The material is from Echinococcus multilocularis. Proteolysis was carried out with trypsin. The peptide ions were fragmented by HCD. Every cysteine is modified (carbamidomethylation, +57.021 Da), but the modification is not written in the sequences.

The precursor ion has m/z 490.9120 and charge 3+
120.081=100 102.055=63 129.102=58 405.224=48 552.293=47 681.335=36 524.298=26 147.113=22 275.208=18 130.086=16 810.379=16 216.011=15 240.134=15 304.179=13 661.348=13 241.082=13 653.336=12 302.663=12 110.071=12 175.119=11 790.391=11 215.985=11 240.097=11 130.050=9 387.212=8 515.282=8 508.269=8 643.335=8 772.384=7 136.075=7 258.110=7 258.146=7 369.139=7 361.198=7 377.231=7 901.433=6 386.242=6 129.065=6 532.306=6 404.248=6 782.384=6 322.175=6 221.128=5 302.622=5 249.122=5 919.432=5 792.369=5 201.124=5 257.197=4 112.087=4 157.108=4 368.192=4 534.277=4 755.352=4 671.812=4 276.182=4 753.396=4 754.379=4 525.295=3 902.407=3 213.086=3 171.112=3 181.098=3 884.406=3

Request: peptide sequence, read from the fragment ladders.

The precursor ion (m/z 490.9120, charge 3+) has a neutral mass of 1469.714 Da.

y ladder, read from the C-terminal end, beginning with water plus a proton (19.018):
y1 147.113: +128.095 = K
y2 275.208: +128.095 = K
y3 404.248: +129.040 = E
y4 532.306: +128.058 = Q
y5 661.348: +129.042 = E
y6 790.391: +129.043 = E
y7 919.432: +129.041 = E
The last y ion falls 551.29 short of MH+, which corresponds to a gap of unknown composition

b series, read from the N-terminus, starting from a proton (1.007):
b2 304.179: +303.172 = a gap that may be F + R (this step gives no order)
b3 405.224: +101.045 = T
b4 552.293: +147.069 = F
b5 681.335: +129.042 = E
b6 810.379: +129.044 = E

Result: [gap 303.172]TFEEEQEKK, incomplete where a mass is shown.

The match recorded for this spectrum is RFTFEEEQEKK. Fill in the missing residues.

The gap of 303.172 is RF, calculated 303.170.
Peptide mass: 1469.715 Da (calculated).

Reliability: very strong
Annotation:
102.055,immonium E
112.087,immonium R-NH3
120.081,immonium F
129.102,y(1)-H2O
130.086,y(1)-NH3
147.113,y(1)
221.128,int FT-CO
240.097,int EQ-H2O
249.122,int FT
257.197,y(2)-H2O
258.110,int EQ
258.146,y(4)-NH3²⁺
275.208,y(2)
276.182,a(2)
304.179,b(2)
322.175,y(5)-H2O²⁺
377.231,a(3)
386.242,y(3)-H2O
387.212,b(3)-H2O
404.248,y(3)
405.224,b(3)
515.282,y(4)-NH3
524.298,a(4)
532.306,y(4)
534.277,b(4)-H2O
552.293,b(4)
643.335,y(5)-H2O
653.336,a(5)
661.348,y(5)
681.335,b(5)
772.384,y(6)-H2O
782.384,a(6)
790.391,y(6)
792.369,b(6)-H2O
810.379,b(6)
901.433,y(7)-H2O
902.407,y(7)-NH3
919.432,y(7)